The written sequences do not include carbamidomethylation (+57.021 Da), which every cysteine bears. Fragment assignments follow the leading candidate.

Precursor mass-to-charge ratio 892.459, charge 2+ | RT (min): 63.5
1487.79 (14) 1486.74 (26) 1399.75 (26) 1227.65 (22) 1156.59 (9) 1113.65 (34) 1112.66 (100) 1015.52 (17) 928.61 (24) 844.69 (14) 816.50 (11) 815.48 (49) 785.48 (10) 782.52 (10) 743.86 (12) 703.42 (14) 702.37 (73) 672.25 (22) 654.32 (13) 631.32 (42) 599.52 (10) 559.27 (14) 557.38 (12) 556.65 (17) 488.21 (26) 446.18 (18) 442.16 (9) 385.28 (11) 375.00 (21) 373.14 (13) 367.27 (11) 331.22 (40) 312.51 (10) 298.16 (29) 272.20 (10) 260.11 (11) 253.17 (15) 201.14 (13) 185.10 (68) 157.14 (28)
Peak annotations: {"331.22": "y3", "446.18": "y4", "631.32": "y6", "702.37": "y7", "815.48": "y8", "928.61": "y9", "1015.52": "y10", "1112.66": "y11", "1227.65": "y12", "1399.75": "y14", "1486.74": "y15", "743.86": "y15(2+)", "185.10": "b2", "298.16": "b3", "385.28": "b4", "442.16": "b5", "557.38": "b6", "672.25": "b7", "367.27": "b4-18", "654.32": "b7-18", "157.14": "a2", "703.42": "y7 iso1", "816.50": "y8 iso1", "1113.65": "y11 iso1", "1487.79": "y15 iso1"}
Suggested sequence: LAISGDDPSLLAGQDPSK
Probability: 99%
Formula: C76H126N20O29 | Monoisotopic mass: 1782.9000 Da | Backbone bonds with an ion: 13 of 17 | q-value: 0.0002 | Order taken from the database: L1-A2, G13-Q14, P16-K18

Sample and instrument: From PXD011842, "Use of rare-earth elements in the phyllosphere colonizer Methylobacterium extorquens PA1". Sampled organism(s): Methylorubrum extorquens PA1. Experimental condition: strain: PA1; material: bacterial cells. The proteins underwent trypsin digestion. Measured on Orbitrap Fusion (HCD). Low-resolution MS/MS; allow 0.5 m/z on fragment masses.